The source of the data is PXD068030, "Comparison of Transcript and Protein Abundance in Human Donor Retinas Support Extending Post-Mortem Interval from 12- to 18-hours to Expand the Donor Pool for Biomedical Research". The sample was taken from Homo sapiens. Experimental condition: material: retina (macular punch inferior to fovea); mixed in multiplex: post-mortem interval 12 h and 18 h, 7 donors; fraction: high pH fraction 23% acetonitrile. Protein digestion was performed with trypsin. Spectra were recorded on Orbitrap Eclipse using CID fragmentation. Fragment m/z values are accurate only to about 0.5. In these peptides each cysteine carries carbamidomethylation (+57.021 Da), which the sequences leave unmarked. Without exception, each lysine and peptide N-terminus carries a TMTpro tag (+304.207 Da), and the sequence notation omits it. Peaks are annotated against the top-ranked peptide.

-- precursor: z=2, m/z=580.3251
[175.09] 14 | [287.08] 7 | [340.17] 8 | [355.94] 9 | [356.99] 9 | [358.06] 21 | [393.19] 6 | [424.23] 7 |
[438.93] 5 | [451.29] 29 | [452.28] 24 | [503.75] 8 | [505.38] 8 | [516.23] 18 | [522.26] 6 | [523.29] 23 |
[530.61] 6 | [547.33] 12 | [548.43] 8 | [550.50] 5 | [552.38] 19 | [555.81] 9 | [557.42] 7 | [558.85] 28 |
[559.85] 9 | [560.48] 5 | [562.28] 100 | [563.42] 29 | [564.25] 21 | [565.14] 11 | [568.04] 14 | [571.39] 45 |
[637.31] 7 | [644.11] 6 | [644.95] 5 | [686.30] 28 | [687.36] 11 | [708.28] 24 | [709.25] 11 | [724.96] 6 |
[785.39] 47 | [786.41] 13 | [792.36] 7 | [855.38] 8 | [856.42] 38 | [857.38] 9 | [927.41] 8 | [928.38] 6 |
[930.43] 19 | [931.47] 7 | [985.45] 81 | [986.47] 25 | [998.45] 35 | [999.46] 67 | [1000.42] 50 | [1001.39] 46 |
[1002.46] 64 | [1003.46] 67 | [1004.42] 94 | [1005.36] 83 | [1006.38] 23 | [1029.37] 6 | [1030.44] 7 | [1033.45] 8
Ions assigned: 175.09 y1 +R, 637.31 y5, 708.28 y6 +A, 523.29 b2 +FA, 686.30 b3 +Y, 785.39 b4 +V, 856.42 b5 +A, 985.45 b6 +E, 287.08 y2-NH3, 358.06 y3-NH3, 505.38 b2-H2O, 424.23 a1, 571.39 precursor-H2O²⁺, 687.36 b3+i, 709.25 y6+i, 786.41 b4+i, 857.38 b5+i, 986.47 b6+i
Peptide: FAYVAER (confidence 0.99)
Elemental formula: C48[13C]7H83N11[15N]2O14; Precursor mass error: -0.1 ppm; Explained intensity: 29%; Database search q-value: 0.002; From protein: Cytoplasmic protein NCK2 (NCK2, O43639); Protein's organism: Homo sapiens